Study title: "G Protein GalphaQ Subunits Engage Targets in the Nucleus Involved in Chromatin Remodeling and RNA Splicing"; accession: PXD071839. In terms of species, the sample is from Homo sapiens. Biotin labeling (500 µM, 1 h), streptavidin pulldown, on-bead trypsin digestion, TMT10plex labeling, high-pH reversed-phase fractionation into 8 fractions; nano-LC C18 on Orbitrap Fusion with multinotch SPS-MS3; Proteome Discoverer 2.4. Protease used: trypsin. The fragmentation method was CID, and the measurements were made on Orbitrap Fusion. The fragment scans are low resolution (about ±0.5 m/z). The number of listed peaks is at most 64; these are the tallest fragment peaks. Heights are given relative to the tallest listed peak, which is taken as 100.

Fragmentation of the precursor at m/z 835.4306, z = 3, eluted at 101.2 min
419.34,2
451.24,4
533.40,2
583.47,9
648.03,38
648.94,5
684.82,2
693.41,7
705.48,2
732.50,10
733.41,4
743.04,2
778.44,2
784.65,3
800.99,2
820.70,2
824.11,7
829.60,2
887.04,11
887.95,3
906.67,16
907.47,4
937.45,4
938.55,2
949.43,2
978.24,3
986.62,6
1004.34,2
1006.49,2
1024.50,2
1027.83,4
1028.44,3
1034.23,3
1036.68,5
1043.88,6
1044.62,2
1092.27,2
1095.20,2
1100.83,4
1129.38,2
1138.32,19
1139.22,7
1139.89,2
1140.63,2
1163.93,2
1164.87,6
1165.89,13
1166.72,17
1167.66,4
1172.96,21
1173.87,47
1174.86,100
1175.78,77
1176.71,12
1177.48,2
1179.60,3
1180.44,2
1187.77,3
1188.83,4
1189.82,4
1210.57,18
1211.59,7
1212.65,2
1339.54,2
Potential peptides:
1. [TMTpro]-NNC[Carbamidomethyl]PFSADENYRPLAK[TMTpro] (near certain)
PTMs: a TMTpro tag on the N-terminus, carbamidomethylation on C3 and a TMTpro tag on K16
Theoretical neutral mass: 2503.2775 Da
Explained intensity: 29%
Bond coverage: 9 of 15
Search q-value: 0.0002
Peak identities:
419.34: b1
451.24: y1
583.47: y7²⁺
648.03: y8²⁺
693.41: b3
705.48: y9²⁺
732.50: y4
733.41: y4+i
784.65: y11²⁺
829.60: parent-H2O³⁺
887.04: b12²⁺
906.67: y13²⁺
937.45: b5
938.55: b5+i
986.62: y14²⁺
1006.49: b6-H2O
1027.83: b15²⁺
1165.89: y7
1210.57: b8
1211.59: b8+i
1339.54: b9